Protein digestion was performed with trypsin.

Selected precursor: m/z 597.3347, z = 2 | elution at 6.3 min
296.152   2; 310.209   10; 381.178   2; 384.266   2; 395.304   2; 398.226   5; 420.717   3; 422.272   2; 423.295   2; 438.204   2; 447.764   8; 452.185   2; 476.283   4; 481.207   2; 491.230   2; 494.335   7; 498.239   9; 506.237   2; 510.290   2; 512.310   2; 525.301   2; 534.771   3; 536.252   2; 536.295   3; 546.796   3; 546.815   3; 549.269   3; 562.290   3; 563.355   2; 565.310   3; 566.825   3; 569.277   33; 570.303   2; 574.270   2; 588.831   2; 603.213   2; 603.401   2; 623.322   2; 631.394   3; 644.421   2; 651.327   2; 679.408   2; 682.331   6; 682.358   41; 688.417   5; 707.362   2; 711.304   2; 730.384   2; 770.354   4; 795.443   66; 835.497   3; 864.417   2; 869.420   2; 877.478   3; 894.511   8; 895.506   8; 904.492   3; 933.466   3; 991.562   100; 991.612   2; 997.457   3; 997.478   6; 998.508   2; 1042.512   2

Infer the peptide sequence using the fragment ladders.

The neutral mass calculated from the precursor m/z 597.3347 and charge 2+ is 1192.655 Da.

Take water plus a proton (19.018) as the start and read the y series from the C-terminus:
y? 498.239: +479.221 = a gap, left open
y? 569.277: +71.038 = A
y? 682.358: +113.081 = L/I
y? 795.443: +113.085 = L/I
y? 894.511: +99.068 = V
y? 991.562: +97.051 = P
Delta mass, final y ion to intact peptide (MH+): 202.10 = perhaps T + T

Reading, N- to C-terminus: {202.10}PVLLA{479.221} (unresolved stretches are given as masses). L stands for leucine or isoleucine, which have the same mass.

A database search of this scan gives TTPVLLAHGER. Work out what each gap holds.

202.10 Da is TT, whose residues add up to 202.095.
479.221 Da is HGER, whose residues add up to 479.224.
The whole peptide comes to 1192.656 Da, against 1192.655 measured.

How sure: 99%
Assigned peaks: y4 (498.239), y5 (569.277), y6 (682.358), y7 (795.443), y7^2+ (398.226), y8 (894.511), y8^2+ (447.764), y9 (991.562), y10^2+ (546.815), b5 (512.310), y4-NH3 (481.207), y8-NH3 (877.478), internal PVL (310.209), internal PVLL (423.295), internal PVLLA (494.335), internal PVLLAH (631.394)